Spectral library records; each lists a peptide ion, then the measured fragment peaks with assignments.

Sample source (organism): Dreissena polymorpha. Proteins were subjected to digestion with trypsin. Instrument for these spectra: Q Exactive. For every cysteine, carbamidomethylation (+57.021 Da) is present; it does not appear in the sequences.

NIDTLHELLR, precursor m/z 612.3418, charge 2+
86.097   100 imm. L/I, 87.056   7 a1
88.040   7 imm. D, 101.071   15
102.055   15 imm. E, 104.053   14
110.072   26 imm. H, 120.081   37
129.102   62, 130.087   11
133.043   7, 136.076   18
141.065   9, 141.102   8
147.113   12, 155.118   12
169.134   46, 175.119   46 y1
183.113   19, 185.164   7
187.144   10 internal TL-CO, 197.128   51 internal TL-H2O
199.180   8, 200.139   94 a2
201.123   45 internal ID-CO, 204.080   14
206.076   9, 207.113   8
215.139   8 internal TL, 228.134   20 b2
229.118   22 internal ID, 232.076   13
234.071   8, 242.113   12
288.202   12 y2, 333.141   7
334.197   15 y5++, 357.066   9
401.285   12 y3, 432.757   9
441.270   37, 514.803   28
530.329   21 y4, 560.313   10
576.314   11, 577.317   16
644.370   9, 645.371   10
667.389   36 y5, 725.426   8
759.399   8, 760.397   12
780.476   15 y6, 791.421   8
864.508   16, 881.529   58 y7
882.522   8, 907.472   8
979.521   7 y8-NH3, 993.505   7
994.502   44, 996.547   64 y8
1028.606   11, 1123.543   7
Probability: 99%

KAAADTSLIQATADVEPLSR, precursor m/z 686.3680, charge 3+
145.097   7 internal AT-CO, 155.081   9 internal AT-H2O
158.092   15 y1-NH3, 169.061   8
173.092   10 internal AT, 173.128   30 internal SL-CO
175.119   35 y1, 183.149   6
186.087   30, 187.144   10
199.180   6, 200.103   8 internal QA
200.139   6 b2, 201.123   14 internal SL
215.139   7, 217.081   8 internal DT
229.093   14, 242.150   18 internal IQ
243.109   18, 262.151   8 y2
274.187   9, 283.140   15
288.120   12 internal ADT, 370.700   7 b8-H2O++
376.161   13, 436.249   7 b9++
455.261   16 y4-NH3, 457.241   7 b5
472.288   98 y4, 500.274   6 b10++
578.813   22, 601.329   40 y5
627.314   16 b7-H2O, 633.815   8
645.319   27 b7, 672.354   7
700.400   60 y6, 730.410   9 a8
740.394   17 b8-H2O, 743.394   25
758.405   100 b8, 799.933   14
815.426   79 y7, 817.441   8
850.459   24, 853.472   7 b9-H2O
871.490   57 b9, 883.463   28
886.463   58 y8, 935.521   12
936.008   16, 976.524   7
987.512   54 y9, 999.548   15 b10
1040.538   14 y10-H2O, 1053.536   6
1058.547   42 y10, 1070.576   8 b11
1151.568   8, 1168.590   9 y11-H2O
1169.579   12 y11-NH3, 1186.619   9
1265.611   7, 1266.622   18
Probability: 99%

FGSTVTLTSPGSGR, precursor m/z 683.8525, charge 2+
101.071   8, 104.053   11
110.071   21, 120.081   28 imm. F
129.102   37, 130.086   7
133.043   18, 136.076   18
147.113   10, 171.076   10
173.128   17, 175.119   30 y1
177.102   7 a2, 183.113   6
200.140   8, 201.123   11
205.097   20 b2, 228.097   7
232.112   16, 248.070   8
252.133   10, 254.076   9
255.061   9, 270.144   9
272.087   57, 274.119   12 b3-H2O
276.167   13, 343.143   17
357.152   12, 359.027   7
375.165   11 b4-H2O, 385.171   11
456.221   13 y5-NH3, 456.293   31
473.244   22 y5, 474.238   7 b5-H2O
483.790   7, 533.267   8
560.277   23 y6, 584.387   7
632.333   18, 661.326   54 y7
665.366   8, 675.379   7
703.389   16, 745.424   9
746.424   11, 774.411   35 y8
798.523   11, 855.541   58
857.441   7 y9-H2O, 875.458   100 y9
887.984   12, 905.449   27
906.451   46, 966.569   8
974.524   22 y10, 983.598   45
1004.516   8, 1005.527   20
1006.516   7, 1024.547   7
1165.552   10, 1252.596   10
Probability: 99%

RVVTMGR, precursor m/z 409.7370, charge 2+
60.045   4, 60.056   31
70.066   51, 71.050   3
72.081   14 imm. V, 74.061   6 imm. T
84.045   7, 84.081   100
86.097   41, 100.051   5
101.071   3, 102.055   7
104.053   12 imm. M, 110.072   21
112.087   30 imm. R-NH3, 115.087   6
116.071   5, 120.081   5
127.087   4, 129.102   95
130.086   17, 136.076   4
143.118   16, 147.113   16
157.108   17 y1-H2O, 157.133   5
158.093   27 y1-NH3, 169.134   16
172.108   5, 175.119   47 y1
183.149   13, 197.128   12
211.157   22, 214.539   13
215.114   21 y2-NH3, 235.120   7
240.133   4, 258.145   5
276.156   12, 346.155   4 y3-NH3
355.242   5 b3, 387.724   12
400.733   5 p-H2O++, 401.222   80 p-NH3++
456.293   16 b4, 464.229   13 y4
559.340   7 a5, 563.297   29 y5
587.328   6 b5, 591.277   6
593.375   7, 644.355   14 b6
662.367   24 y6, 672.345   6
Probability: 99%

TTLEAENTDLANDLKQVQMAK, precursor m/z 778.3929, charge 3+
173.092   13 internal EA-CO, 175.106   66 a2
185.092   100 b2-H2O, 187.144   37 internal TL-CO
200.139   19 y2-H2O, 201.088   21 internal EA
203.102   77 b2, 213.050   13
214.119   63, 215.140   54 internal TL
216.098   23 internal NT, 218.150   40 y2
226.082   14 internal EN-H2O, 226.155   15
228.134   22 internal QV, 243.134   60 internal LE
244.093   15 internal EN, 254.149   12
298.176   80 b3-H2O, 314.170   16 internal LEA
327.203   19, 331.127   15 internal NTD
349.190   44 y3, 460.225   13 y4-NH3
477.250   37 y4, 531.201   12
576.320   33 y5, 623.238   15
679.879   24 y12++, 687.360   16 y6-NH3
689.370   14, 704.377   40 y6
722.307   19, 787.912   18 y14++
832.474   33 y7, 836.430   17 y15-NH3++
844.930   22 y15++, 845.443   23
866.403   12, 869.373   34
891.433   13, 892.432   14
900.456   12 y16-H2O++, 909.461   20 y16++
936.460   15 y17-NH3++, 944.978   39 y17++
945.497   59, 945.970   20
946.566   16, 1000.498   19 y18-H2O++
1009.495   22 y18++, 1016.442   42
1060.582   26 y9, 1066.038   17 y19++
1087.488   30, 1157.599   13 y10-NH3
1174.624   54 y10, 1218.535   25
1219.544   40, 1228.639   12 y11-NH3
1245.658   59 y11, 1358.741   30 y12
1473.777   22 y13, 1574.812   13 y14
Probability: 99%